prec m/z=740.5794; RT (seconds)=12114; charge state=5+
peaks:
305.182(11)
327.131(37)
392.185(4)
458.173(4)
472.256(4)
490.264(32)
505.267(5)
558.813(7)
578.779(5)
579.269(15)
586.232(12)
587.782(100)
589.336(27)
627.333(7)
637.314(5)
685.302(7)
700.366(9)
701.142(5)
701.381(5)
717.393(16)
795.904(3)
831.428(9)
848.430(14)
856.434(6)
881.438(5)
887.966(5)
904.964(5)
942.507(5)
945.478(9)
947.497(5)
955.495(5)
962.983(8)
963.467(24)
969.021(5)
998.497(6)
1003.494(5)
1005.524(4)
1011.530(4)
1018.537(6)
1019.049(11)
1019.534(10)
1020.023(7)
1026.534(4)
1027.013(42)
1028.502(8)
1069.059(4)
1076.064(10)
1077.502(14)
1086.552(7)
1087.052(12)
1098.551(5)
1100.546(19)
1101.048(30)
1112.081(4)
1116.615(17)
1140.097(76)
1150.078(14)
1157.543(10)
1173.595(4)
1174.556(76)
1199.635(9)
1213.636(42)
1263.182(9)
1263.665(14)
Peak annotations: y3 305.182; int(PND) 327.131; int(LYD) 392.185; int(PNDM) 458.173; y5-H2O 472.256; y5 490.264; b4 505.267; y11-H2O++ 578.779; y11-NH3++ 579.269; int(PNDMQ) 586.232; y11++ 587.782; y6 589.336; b11++ 627.333; y12++ 637.314; int(PNDMQV) 685.302; y7-NH3 700.366; y7 717.393; y8 848.430; y9 963.467; b19++ 969.021; b21++ 1076.064; y10 1077.502; y22-H2O++ 1101.048; b23++ 1140.097; y11-NH3 1157.543; y11 1174.556; b24++ 1213.636; b25++ 1263.182
Peptide: LLYDLADQLHAAVGASRAAVDAGFVPNDMQVGQTGK
Confidence: probable
Modified residues: none; Elemental formula: C161H256N46O52S; Theoretical neutral mass: 3697.8522 Da; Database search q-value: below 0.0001; Source protein: Electron transfer flavoprotein subunit alpha, mitochondrial (Etfa, Q99LC5); Residues: 233-268; Taxon: Mus musculus; Measured neutral mass: 3697.861 Da; Residues the ladder does not order: L1-D4, L5-A11, A12-A19, V20-D21, A22-G23, G32-Q33, T34-K36

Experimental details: The sample was taken from Mus musculus. Recorded for this sample: material: primary hepatocytes; genotype: liver-specific Cluh knockout. Proteins were subjected to digestion with trypsin. Instrument: Q Exactive (fragmentation by HCD).